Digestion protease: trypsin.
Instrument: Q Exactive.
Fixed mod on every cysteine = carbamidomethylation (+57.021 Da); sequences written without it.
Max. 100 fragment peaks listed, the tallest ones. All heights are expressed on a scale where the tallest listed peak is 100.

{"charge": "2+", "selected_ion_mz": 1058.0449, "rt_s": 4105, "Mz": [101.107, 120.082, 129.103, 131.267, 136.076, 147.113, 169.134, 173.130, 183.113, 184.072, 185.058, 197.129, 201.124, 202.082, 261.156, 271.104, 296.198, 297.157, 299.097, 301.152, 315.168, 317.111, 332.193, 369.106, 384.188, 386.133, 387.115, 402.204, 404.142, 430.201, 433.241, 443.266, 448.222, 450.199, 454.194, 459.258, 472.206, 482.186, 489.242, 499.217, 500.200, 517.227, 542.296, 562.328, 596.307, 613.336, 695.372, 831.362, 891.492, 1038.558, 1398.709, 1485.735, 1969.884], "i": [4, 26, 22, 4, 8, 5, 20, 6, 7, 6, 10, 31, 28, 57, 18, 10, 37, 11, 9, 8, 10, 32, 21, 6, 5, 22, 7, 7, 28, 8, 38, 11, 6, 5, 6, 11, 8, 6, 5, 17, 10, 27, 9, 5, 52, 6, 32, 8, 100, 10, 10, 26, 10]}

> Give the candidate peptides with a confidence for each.
- LSNSDISGGVFFPVVYTANK 99%

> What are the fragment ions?
101.107 is Imm-K; 120.082 is Imm-F; 129.103 is y1-18; 136.076 is Imm-Y; 147.113 is y1; 169.134 is internal PV-28; 173.130 is a2; 183.113 is b2-18; 184.072 is internal SN-18; 197.129 is internal PV; 201.124 is b2; 202.082 is internal SN; 261.156 is y2; 296.198 is internal PVV; 297.157 is b3-18; 299.097 is internal NSD-18; 301.152 is internal SGGV; 315.168 is b3; 317.111 is internal NSD; 332.193 is y3; 384.188 is b4-18; 402.204 is b4; 404.142 is internal SNSD; 433.241 is y4; 443.266 is internal FPVV; 450.199 is internal YTAN; 499.217 is b5-18; 500.200 is b5-17; 517.227 is b5; 596.307 is y5; 695.372 is y6; 891.492 is y8; 1038.558 is y9

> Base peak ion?
m/z 891.492 corresponds to y8, i.e. the last 8 residues (PVVYTANK), charge 1+.

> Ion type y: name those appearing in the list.
y1, y2, y3, y4, y5, y6, y8 and y9.

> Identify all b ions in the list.
b2, b3, b4 and b5.

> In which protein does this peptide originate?
Uncharacterized protein (FUT82_15435, A0A0B7GUU1, Treponema phagedenis), residues 487 to 506.